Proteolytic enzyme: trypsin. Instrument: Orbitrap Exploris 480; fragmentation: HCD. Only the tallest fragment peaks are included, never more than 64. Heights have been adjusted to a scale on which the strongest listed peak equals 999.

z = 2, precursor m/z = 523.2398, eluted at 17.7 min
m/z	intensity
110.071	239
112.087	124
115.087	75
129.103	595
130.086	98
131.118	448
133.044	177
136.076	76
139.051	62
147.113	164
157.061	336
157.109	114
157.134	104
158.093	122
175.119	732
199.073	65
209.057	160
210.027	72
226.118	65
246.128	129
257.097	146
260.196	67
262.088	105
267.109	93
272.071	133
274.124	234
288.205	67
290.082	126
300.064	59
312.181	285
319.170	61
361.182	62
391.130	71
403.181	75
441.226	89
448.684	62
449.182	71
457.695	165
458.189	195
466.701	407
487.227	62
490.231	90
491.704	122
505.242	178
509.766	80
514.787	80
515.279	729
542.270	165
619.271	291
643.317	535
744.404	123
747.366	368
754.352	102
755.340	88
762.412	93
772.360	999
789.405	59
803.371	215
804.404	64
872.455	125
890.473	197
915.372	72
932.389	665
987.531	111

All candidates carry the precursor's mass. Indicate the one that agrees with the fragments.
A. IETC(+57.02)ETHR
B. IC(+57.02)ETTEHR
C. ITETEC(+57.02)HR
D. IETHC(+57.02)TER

It's B: IC(+57.02)ETTEHR. Matches among the b and y ions: 5 for A, 9 for B, 4 for C and 3 for D.

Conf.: very strong, 99%
Fragment ions:
| m/z | ion |
|---|---|
| 175.119 | y1+ |
| 312.181 | y2+ |
| 441.226 | y3+ |
| 542.270 | y4+ |
| 643.317 | y5+ |
| 772.360 | y6+ |
| 932.389 | y7+ |
| 466.701 | y7++ |
| 274.124 | b2+ |
| 157.109 | y1-H2O+ |
| 158.093 | y1-NH3+ |
| 754.352 | y6-H2O+ |
| 755.340 | y6-NH3+ |
| 915.372 | y7-NH3+ |
| 457.695 | y7-H2O++ |
| 458.189 | y7-NH3++ |
| 246.128 | a2+ |
| 262.088 | C(+57.02)E-CO internal |
| 267.109 | EH internal |
| 272.071 | C(+57.02)E-H2O internal |
| 290.082 | C(+57.02)E internal |
| 391.130 | C(+57.02)ET internal |
| 110.071 | imm. H |
| 112.087 | imm. R-NH3 |
| 133.044 | imm. C(cam) |